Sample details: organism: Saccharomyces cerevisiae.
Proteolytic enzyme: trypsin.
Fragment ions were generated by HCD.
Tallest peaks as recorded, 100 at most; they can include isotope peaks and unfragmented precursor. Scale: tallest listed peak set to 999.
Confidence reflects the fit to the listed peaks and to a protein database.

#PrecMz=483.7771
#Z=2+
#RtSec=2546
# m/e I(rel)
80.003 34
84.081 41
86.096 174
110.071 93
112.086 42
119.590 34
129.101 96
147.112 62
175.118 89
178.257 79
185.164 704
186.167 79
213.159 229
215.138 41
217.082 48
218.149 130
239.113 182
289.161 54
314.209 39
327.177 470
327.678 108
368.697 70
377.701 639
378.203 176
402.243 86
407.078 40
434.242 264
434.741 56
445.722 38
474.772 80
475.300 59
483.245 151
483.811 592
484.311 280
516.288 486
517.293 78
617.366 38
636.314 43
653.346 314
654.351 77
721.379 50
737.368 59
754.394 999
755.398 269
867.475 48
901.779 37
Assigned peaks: y1 +R (175.12), y2 +N (289.16), y3 +L (402.24), y4 +N (516.29), y5 +H (653.35), y5(2+) (327.18), y6 +T (754.39), y6(2+) (377.70), y7 +I (867.48), y7(2+) (434.24), b2 +VI (213.16), b3 +T (314.21), y5-NH3 (636.31), y6-NH3 (737.37), y6-H2O(2+) (368.70), a2 (185.16), p-H2O(2+) (474.77), int. IT (215.14), int. TH (239.11), L/I immonium (86.10), H immonium (110.07), R-NH3 immonium (112.09), a2+i (186.17), y5(2+)+i (327.68), y6(2+)+i (378.20), y7(2+)+i (434.74), y4+i (517.29), y5+i (654.35), y6+i (755.40)
Proposed sequence: VITHNLNR - 0.99
Modified residues: none
Elemental formula: C41H71N15O12
Calculated mass: 965.5407 Da
Precursor mass error: -1.0 ppm
Intensity explained: 77%
Bond coverage: 7 of 7
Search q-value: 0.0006
Order taken from the database: none